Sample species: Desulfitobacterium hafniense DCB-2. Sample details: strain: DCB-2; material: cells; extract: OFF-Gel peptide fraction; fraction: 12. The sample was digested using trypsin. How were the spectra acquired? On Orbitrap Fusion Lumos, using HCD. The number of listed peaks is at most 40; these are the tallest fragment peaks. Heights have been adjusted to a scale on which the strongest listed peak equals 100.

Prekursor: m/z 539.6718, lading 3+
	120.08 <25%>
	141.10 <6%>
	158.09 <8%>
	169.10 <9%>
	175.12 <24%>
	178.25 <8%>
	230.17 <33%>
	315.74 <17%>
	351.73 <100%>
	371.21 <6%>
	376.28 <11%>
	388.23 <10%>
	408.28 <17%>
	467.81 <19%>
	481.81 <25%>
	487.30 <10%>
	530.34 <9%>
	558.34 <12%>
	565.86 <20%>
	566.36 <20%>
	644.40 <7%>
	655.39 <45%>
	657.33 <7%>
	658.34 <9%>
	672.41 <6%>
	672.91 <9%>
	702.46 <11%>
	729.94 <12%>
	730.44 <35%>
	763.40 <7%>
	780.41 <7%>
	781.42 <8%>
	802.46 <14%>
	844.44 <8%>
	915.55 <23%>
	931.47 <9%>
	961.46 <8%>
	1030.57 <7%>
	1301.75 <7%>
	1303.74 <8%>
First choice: [TMT6plex]-K[TMT6plex]DIFPAVGGVR
How sure: 99%
Could also be: none
PTMs: a TMT 6/10/11-plex tag on the N-terminus and a TMT 6/10/11-plex tag on K1 | Precursor mass error: +7.4 ppm | Matched intensity: 71% | Cleavages seen: 9 of 10 | Protein match: D-lactate dehydrogenase (cytochrome) (Dhaf_3228, B8G1J4) | Precursor neutral mass: 1615.994 Da | Order taken from the database: none
Assignments: imm(F) at 120.08, PA-CO internal at 141.10, y1-NH3 at 158.09, PA internal at 169.10, y1 at 175.12, cleaved tag at 230.17, b2++ at 351.73, y4-NH3 at 371.21, y4 at 388.23, b3++ at 408.28, b4++ at 481.81, y5 at 487.30, b5++ at 530.34, y6 at 558.34, b6++ at 565.86, b6++ iso1 at 566.36, y7 at 655.39, b9++ at 672.41, b9++ iso1 at 672.91, b2 at 702.46, y8 at 802.46, y9 at 915.55, y10 at 1030.57